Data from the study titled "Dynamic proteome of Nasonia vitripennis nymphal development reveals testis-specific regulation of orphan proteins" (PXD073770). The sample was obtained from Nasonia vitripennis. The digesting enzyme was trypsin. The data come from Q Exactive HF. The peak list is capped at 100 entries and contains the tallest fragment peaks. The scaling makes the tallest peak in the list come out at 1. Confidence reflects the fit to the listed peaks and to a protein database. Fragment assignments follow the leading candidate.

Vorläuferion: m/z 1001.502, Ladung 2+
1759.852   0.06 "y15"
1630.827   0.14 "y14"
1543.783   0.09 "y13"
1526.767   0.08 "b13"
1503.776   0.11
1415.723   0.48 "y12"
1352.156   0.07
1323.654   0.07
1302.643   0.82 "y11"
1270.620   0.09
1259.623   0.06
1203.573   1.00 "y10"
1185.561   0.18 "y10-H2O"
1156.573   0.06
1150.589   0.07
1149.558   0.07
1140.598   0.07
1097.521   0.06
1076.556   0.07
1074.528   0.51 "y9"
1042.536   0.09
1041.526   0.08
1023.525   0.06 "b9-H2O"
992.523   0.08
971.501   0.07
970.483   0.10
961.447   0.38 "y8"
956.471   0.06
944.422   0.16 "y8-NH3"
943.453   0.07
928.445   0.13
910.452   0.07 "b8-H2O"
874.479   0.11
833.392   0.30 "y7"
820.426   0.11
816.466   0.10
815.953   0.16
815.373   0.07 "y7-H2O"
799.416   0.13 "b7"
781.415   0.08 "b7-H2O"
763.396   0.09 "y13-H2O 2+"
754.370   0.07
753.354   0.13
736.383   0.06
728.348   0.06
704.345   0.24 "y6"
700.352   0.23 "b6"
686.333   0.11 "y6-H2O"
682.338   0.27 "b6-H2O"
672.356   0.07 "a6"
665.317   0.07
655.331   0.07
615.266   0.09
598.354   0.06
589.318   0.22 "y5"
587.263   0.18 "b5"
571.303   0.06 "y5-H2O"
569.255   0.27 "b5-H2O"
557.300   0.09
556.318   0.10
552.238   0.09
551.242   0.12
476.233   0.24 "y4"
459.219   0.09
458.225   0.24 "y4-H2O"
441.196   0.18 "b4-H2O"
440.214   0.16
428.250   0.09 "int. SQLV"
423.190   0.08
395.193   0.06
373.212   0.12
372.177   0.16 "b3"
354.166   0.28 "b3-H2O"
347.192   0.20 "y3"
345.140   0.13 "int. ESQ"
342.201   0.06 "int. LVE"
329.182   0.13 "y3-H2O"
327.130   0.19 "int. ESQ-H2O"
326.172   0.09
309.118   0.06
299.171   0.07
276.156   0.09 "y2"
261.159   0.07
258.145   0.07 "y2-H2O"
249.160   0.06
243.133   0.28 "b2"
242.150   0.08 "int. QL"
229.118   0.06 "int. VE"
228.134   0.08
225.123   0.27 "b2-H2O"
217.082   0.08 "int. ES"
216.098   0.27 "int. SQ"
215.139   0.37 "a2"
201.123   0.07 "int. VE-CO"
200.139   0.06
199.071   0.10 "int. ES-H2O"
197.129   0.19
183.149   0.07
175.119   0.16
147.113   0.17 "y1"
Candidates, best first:
1. ELESQLVELQEDLEAEK, probability 0.90
Explained intensity: 70%
Backbone bonds with an ion: 15 of 16
Measured neutral mass: 2000.989 Da
Stretches of unproven order: E1-L2